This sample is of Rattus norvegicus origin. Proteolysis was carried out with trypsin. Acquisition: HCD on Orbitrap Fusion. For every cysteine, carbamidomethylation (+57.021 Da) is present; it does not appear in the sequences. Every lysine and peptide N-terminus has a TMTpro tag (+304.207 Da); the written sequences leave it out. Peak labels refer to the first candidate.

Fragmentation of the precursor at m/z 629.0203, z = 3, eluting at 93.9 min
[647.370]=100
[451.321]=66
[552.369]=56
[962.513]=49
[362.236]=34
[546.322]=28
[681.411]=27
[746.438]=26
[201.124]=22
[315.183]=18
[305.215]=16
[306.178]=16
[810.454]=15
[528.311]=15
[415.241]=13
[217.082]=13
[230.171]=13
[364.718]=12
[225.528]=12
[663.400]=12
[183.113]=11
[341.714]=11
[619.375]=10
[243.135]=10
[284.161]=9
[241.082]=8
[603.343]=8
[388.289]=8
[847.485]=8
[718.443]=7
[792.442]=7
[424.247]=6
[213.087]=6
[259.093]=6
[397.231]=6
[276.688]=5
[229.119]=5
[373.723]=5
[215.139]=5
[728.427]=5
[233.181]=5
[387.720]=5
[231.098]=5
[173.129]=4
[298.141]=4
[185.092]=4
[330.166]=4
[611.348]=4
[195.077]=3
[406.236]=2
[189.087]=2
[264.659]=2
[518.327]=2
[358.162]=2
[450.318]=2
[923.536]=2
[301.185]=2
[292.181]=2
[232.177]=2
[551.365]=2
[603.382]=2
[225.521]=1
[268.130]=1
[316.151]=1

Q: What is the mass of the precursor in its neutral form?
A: Subtract 1.00728 from the m/z and multiply the result by 3: 1884.039 Da.

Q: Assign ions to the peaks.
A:
- y1, 451.321
- y2, 552.369
- y2++, 276.688
- y3, 681.411
- y4, 810.454
- y5, 923.536
- b1, 362.236
- b3, 546.322
- b4, 647.370
- b5, 746.438
- b6, 847.485
- b7, 962.513
- y3-H2O, 663.400
- y4-H2O, 792.442
- b3-H2O, 528.311
- b5-H2O, 728.427
- a3, 518.327
- a4, 619.375
- a5, 718.443
- int TV-CO, 173.129
- int TV-H2O, 183.113
- int PS, 185.092
- int ST, 189.087
- int TV, 201.124
- int ET-H2O, 213.087
- int LE-CO, 215.139
- int TD, 217.082
- int DL, 229.119
- int ET, 231.098
- int EE-H2O, 241.082
- int LE, 243.135
- int EE, 259.093
- int VTD-H2O, 298.141
- int VTD, 316.151
- int TDL, 330.166
- int DLE, 358.162
- whole tag, 305.215

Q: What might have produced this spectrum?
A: GPSTVTDLEETK
Conf.: firm, 99%
Other possibilities: none close

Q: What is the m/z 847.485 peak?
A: m/z 847.485 is labelled b6, which refers to the first 6 residues (GPSTVT), charge 1+.